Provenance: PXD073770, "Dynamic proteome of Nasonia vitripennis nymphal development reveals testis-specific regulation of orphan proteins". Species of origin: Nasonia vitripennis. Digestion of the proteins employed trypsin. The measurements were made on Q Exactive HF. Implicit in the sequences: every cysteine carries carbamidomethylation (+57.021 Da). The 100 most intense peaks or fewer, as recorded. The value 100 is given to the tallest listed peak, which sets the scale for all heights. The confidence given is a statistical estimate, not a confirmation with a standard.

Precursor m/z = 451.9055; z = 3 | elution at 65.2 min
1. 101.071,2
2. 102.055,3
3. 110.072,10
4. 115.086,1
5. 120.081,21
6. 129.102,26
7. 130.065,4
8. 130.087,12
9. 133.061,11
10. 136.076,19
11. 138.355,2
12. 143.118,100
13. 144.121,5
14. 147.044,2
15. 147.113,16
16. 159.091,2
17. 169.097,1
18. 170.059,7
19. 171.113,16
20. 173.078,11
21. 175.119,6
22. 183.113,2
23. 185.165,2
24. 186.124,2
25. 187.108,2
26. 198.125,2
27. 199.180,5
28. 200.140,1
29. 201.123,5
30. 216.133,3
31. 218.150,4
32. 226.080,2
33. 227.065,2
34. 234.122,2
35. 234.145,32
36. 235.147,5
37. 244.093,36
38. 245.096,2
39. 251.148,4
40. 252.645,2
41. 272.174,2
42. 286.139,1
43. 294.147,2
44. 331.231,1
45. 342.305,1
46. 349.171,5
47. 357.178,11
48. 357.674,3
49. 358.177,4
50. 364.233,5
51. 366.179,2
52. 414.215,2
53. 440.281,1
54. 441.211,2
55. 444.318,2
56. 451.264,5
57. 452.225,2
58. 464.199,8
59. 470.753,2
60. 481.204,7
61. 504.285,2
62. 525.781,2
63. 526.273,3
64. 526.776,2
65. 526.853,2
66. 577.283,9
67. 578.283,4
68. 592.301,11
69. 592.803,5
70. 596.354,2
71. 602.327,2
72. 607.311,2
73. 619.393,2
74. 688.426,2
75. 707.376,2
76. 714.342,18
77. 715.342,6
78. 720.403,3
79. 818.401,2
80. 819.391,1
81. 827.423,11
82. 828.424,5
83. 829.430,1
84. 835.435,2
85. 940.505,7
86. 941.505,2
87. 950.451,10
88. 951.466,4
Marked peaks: 147.113 = y1 | 234.145 = y2 | 349.171 = y3 | 464.199 = y4 | 577.283 = y5 | 714.342 = y6 | 357.674 = y6++ | 827.423 = y7 | 414.215 = y7++ | 940.505 = y8 | 470.753 = y8++ | 592.301 = y10++ | 171.113 = b2 | 286.139 = b3 | 129.102 = y1-H2O | 130.087 = y1-NH3 | 216.133 = y2-H2O | 525.781 = y9-H2O++ | 526.273 = y9-NH3++ | 143.118 = a2 | 244.093 = int. DQ | 251.148 = int. LH | 357.178 = int. IDQ | 364.233 = int. LLH | 366.179 = int. HID | 481.204 = int. HIDD | 101.071 = Imm-Q | 110.072 = Imm-H | 144.121 = a2 13C | 235.147 = y2 13C | 245.096 = int. DQ 13C | 358.177 = int. IDQ 13C | 526.776 = y9-NH3++ 13C | 578.283 = y5 13C | 592.803 = y10++ 13C | 715.342 = y6 13C | 828.424 = y7 13C | 829.430 = y7 13C2 | 941.505 = y8 13C
Best match: GIDQLLHIDDSK
Assignment confidence: almost certain, 99%
Next best: -
Monoisotopic mass: 1352.6936 Da; Bonds covered: 10 of 11; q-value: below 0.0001; Observed mass: 1352.695 Da; Stretches of unproven order: G1-I2